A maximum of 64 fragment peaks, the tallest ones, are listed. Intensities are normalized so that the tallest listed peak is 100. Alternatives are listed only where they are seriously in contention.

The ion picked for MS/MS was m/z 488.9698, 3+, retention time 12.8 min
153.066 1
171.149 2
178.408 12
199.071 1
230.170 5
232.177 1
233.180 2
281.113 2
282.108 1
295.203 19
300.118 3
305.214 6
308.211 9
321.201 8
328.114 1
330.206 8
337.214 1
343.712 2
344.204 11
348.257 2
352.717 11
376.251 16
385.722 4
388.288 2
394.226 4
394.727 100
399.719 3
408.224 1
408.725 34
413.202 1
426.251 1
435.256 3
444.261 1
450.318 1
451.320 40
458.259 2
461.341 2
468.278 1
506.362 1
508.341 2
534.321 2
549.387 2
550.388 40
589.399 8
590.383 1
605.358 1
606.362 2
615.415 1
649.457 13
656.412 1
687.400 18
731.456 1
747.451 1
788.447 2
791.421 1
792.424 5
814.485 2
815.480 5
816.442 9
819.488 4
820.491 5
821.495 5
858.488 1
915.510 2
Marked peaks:
- 305.21: tag ion
- 451.32: y(1)
- 550.39: y(2)
- 649.46: y(3)
- 687.40: b(4)
- 788.45: a(5)
- 816.44: b(5)
- 915.51: b(6)
Interpretation: [TMTpro]-DIGPEVVK[TMTpro]
Assignment confidence: 0.95
Modifications: a TMTpro tag on the N-terminus and a TMTpro tag on K8
Chemical formula: C54[13C]14H115N11[15N]4O19
Mass error: +2.1 ppm
Matched intensity: 28%
Bond coverage: 4 of 7
Species: Homo sapiens
Stretches of unproven order: D1-P4

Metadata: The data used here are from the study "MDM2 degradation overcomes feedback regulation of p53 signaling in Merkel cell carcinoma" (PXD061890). Organism: Homo sapiens. The peptides result from digestion with trypsin. Data were collected with HCD fragmentation on Orbitrap Fusion Lumos.